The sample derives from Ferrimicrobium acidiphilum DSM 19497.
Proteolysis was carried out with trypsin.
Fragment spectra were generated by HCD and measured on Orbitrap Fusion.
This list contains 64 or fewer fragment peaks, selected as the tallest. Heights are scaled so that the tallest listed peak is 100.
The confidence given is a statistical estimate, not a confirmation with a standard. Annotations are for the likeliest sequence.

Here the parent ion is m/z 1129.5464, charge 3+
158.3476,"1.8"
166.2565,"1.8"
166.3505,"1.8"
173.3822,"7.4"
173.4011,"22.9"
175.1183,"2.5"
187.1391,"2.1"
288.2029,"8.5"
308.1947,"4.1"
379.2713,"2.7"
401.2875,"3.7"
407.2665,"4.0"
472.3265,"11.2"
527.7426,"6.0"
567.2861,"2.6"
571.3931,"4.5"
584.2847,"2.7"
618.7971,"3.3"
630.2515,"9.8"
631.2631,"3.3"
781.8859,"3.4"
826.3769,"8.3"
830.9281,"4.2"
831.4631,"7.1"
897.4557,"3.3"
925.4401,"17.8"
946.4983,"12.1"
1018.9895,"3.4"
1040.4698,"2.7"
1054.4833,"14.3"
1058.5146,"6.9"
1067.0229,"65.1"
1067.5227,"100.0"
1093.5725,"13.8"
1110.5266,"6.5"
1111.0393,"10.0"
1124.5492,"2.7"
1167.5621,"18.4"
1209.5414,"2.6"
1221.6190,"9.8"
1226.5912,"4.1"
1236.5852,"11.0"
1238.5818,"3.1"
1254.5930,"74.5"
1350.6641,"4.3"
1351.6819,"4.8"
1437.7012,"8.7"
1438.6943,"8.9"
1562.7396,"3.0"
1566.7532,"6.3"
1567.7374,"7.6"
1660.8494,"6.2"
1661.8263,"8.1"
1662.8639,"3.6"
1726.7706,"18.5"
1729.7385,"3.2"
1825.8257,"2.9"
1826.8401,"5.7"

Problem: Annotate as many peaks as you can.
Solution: 175.1183 -> y1 | 288.2029 -> y2 | 308.1947 -> int PPL | 401.2875 -> y3 | 407.2665 -> int PPLV | 472.3265 -> y4 | 527.7426 -> b10^2 | 571.3931 -> y5 | 584.2847 -> b11^2 | 618.7971 -> b12-18^2 | 630.2515 -> b6 | 826.3769 -> b8 | 830.9281 -> b16^2 | 831.4631 -> y7 | 925.4401 -> b9 | 946.4983 -> y8 | 1018.9895 -> b19^2 | 1054.4833 -> b10 | 1058.5146 -> y18-17^2 | 1067.0229 -> y18^2 | 1067.5227 -> y28^3 | 1093.5725 -> y9 | 1110.5266 -> y19^2 | 1167.5621 -> b11 | 1221.6190 -> y10 | 1226.5912 -> a12 | 1236.5852 -> b12-18 | 1254.5930 -> b12 | 1350.6641 -> y11 | 1437.7012 -> y12 | 1438.6943 -> y12 M+1 | 1566.7532 -> y13 | 1660.8494 -> b16 | 1726.7706 -> y14 | 1825.8257 -> y15 | 1826.8401 -> y15 M+1

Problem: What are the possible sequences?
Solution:
1. ADDRGDPVVQ[Deamidated]LSPPLVC[Carbamidomethyl]ESEQFDEMVAILR: almost certain, 99%